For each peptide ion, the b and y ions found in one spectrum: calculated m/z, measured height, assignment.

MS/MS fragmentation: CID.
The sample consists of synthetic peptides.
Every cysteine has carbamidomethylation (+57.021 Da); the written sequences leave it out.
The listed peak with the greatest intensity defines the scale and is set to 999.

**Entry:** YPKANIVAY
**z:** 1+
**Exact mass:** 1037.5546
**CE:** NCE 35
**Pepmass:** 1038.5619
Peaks
352.187/3 [y3] | 389.218/44 [b3] | 460.255/72 [b4] | 465.271/4 [y4] | 574.298/64 [b5] | 579.314/8 [y5] | 650.351/7 [y6] | 687.382/562 [b6] |
778.446/330 [y7] | 786.451/999 [b7] | 857.488/985 [b8] | 875.499/80 [y8]

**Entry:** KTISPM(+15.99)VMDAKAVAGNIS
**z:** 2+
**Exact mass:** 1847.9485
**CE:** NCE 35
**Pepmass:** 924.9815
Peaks
333.177/3 [y3] | 343.234/10 [b3] | 390.198/13 [y4] | 430.266/73 [b4] | 461.235/31 [y5] | 473.254/10 [y10(2+)] | 510.249/17 [b9(2+)] | 527.319/19 [b5] |
560.304/48 [y6] | 588.308/29 [y12(2+)] | 631.341/52 [y7] | 645.333/20 [b12(2+)] | 674.354/36 [b6] | 694.867/44 [b13(2+)] | 710.352/88 [y14(2+)] | 730.386/105 [b14(2+)] |
753.868/54 [y15(2+)] | 758.897/117 [b15(2+)] | 759.436/117 [y8] | 773.423/149 [b7] | 810.410/96 [y16(2+)] | 830.473/291 [y9] | 872.460/999 [b17(2+)] | 904.463/85 [b8] |
945.500/55 [y10] | 1019.490/261 [b9] | 1076.541/94 [y11] | 1090.527/102 [b10] | 1175.609/19 [y12] | 1218.622/82 [b11] | 1289.659/56 [b12] | 1322.644/29 [y13] |
1388.728/181 [b13] | 1419.697/145 [y14] | 1459.765/17 [b14] | 1506.729/51 [y15] | 1516.786/18 [b15] | 1619.813/12 [y16] | 1630.829/6 [b16] | 1720.861/6 [y17] |
1743.913/2 [b17]

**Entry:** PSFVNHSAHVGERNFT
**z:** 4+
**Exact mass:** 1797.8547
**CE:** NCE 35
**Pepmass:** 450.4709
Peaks
185.092/44 [b2] | 267.134/24 [y2] | 269.143/2 [y4(2+)] | 326.491/73 [b9(3+)] | 332.160/52 [b3] | 341.669/78 [b6(2+)] | 344.174/6 [y9(3+)] | 359.514/50 [b10(3+)] |
362.175/15 [y6(2+)] | 373.184/43 [y10(3+)] | 378.521/70 [b11(3+)] | 381.177/11 [y3] | 385.185/54 [b7(2+)] | 411.709/401 [y7(2+)] | 418.871/66 [y11(3+)] | 420.704/160 [b8(2+)] |
431.229/134 [b4] | 473.569/15 [b13(3+)] | 480.238/250 [y8(2+)] | 489.233/608 [b9(2+)] | 511.583/123 [b14(3+)] | 515.757/96 [y9(2+)] | 537.278/39 [y4] | 538.931/528 [y14(3+)] |
545.272/92 [b5] | 559.273/347 [y10(2+)] | 560.606/407 [b15(3+)] | 567.941/999 [y15(3+)] | 627.802/47 [y11(2+)] | 631.799/8 [b12(2+)] | 666.321/81 [y5] | 682.331/4 [b6] |
684.824/66 [y12(2+)] | 709.850/6 [b13(2+)] | 723.342/330 [y6] | 734.358/53 [y13(2+)] | 766.871/7 [b14(2+)] | 769.363/11 [b7] | 807.892/2 [y14(2+)] | 822.410/67 [y7] |
840.400/34 [b8] | 840.406/34 [b15(2+)] | 959.469/1 [y8] | 977.459/1 [b9] | 1117.538/1 [y10]

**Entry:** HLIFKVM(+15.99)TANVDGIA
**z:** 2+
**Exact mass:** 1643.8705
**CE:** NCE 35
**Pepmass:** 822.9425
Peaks
251.150/50 [b2] | 260.160/11 [y3] | 364.234/31 [b3] | 375.187/19 [y4] | 443.254/10 [b7(2+)] | 474.256/12 [y5] | 511.303/56 [b4] | 529.297/27 [b9(2+)] |
586.318/46 [b10(2+)] | 588.299/31 [y6] | 635.852/82 [b11(2+)] | 639.398/54 [b5] | 641.329/37 [y12(2+)] | 659.336/65 [y7] | 693.366/318 [b12(2+)] | 721.877/491 [b13(2+)] |
738.466/84 [b6] | 754.413/28 [y14(2+)] | 760.384/158 [y8] | 778.419/999 [b14(2+)] | 885.502/60 [b7] | 907.419/25 [y9] | 986.549/52 [b8] | 1006.487/31 [y10] |
1057.586/55 [b9] | 1134.582/33 [y11] | 1171.629/38 [b10] | 1270.698/20 [b11] | 1281.651/56 [y12] | 1385.725/21 [b12] | 1394.735/89 [y13] | 1442.746/8 [b13] |
1507.819/7 [y14]

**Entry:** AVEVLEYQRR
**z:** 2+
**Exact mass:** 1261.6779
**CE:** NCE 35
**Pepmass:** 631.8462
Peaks
300.155/445 [b3] | 331.220/29 [y2] | 376.196/54 [y5(2+)] | 399.224/321 [b4] | 432.738/102 [y6(2+)] | 459.279/55 [y3] | 482.272/999 [y7(2+)] | 512.308/138 [b5] |
546.793/341 [y8(2+)] | 596.328/141 [y9(2+)] | 622.342/826 [y4] | 641.350/52 [b6] | 751.385/118 [y5] | 804.414/230 [b7] | 864.469/134 [y6] | 932.472/16 [b8] |
963.537/38 [y7] | 1088.573/554 [b9] | 1092.580/26 [y8] | 1191.648/2 [y9]

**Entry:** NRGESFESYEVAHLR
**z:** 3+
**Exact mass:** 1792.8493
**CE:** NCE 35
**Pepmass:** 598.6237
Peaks
175.119/61 [y1] | 213.135/77 [y3(2+)] | 229.111/34 [b4(2+)] | 248.653/53 [y4(2+)] | 271.151/32 [b2] | 288.203/146 [y2] | 298.187/95 [y5(2+)] | 328.173/26 [b3] |
346.162/34 [b6(2+)] | 362.709/40 [y6(2+)] | 410.683/51 [b7(2+)] | 425.262/517 [y3] | 444.240/148 [y7(2+)] | 454.199/108 [b8(2+)] | 457.215/150 [b4] | 487.756/162 [y8(2+)] |
496.299/999 [y4] | 544.247/143 [b5] | 552.278/98 [y9(2+)] | 595.367/54 [y5] | 625.812/23 [y10(2+)] | 649.786/69 [b11(2+)] | 669.328/76 [y11(2+)] | 685.305/74 [b12(2+)] |
691.316/234 [b6] | 724.410/681 [y6] | 733.849/41 [y12(2+)] | 753.834/265 [b13(2+)] | 762.360/112 [y13(2+)] | 810.376/213 [b14(2+)] | 820.358/476 [b7] | 840.410/33 [y14(2+)] |
887.473/171 [y7] | 907.390/330 [b8] | 974.505/145 [y8] | 1070.454/117 [b9] | 1103.548/22 [y9] | 1199.496/164 [b10] | 1298.565/19 [b11] | 1369.602/43 [b12]